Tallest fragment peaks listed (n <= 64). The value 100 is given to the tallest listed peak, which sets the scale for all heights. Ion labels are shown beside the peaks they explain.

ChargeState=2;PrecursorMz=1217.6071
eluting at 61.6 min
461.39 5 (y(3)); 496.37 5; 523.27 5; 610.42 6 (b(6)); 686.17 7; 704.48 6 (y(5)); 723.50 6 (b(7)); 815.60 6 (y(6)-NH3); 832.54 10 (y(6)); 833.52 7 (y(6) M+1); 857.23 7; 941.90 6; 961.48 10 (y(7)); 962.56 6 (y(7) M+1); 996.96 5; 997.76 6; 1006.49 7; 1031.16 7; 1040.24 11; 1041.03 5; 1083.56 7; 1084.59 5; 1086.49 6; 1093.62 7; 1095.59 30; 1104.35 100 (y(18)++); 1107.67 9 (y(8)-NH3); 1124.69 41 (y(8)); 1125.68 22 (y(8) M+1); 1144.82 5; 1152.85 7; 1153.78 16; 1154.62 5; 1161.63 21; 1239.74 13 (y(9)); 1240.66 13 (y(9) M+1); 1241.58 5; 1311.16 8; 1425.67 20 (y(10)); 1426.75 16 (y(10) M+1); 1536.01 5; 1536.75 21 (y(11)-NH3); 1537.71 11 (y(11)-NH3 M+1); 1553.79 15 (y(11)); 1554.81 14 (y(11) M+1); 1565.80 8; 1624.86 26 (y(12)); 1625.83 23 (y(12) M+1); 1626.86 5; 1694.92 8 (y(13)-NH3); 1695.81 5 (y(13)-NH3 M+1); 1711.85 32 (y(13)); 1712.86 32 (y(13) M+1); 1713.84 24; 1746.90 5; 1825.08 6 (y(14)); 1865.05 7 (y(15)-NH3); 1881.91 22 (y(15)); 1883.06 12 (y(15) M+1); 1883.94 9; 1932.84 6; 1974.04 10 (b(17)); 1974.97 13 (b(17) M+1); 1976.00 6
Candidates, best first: {"INPVEGISAQWDYEKNEWKK": "99%"}
Modifications: none; Theoretical neutral mass: 2433.1965 Da; Bonds covered: 13 of 19; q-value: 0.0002; Measured neutral mass: 2433.200 Da; Residues the ladder does not order: I1-N2, P3-E5, N16-E17, W18-K20

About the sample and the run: The sample was sourced from Gallus gallus. Conditions of this sample: material: spermatozoa. Proteins were cut into peptides with trypsin. MS instrument: LTQ Orbitrap Velos. Expect fragment mass errors of up to 0.5 m/z.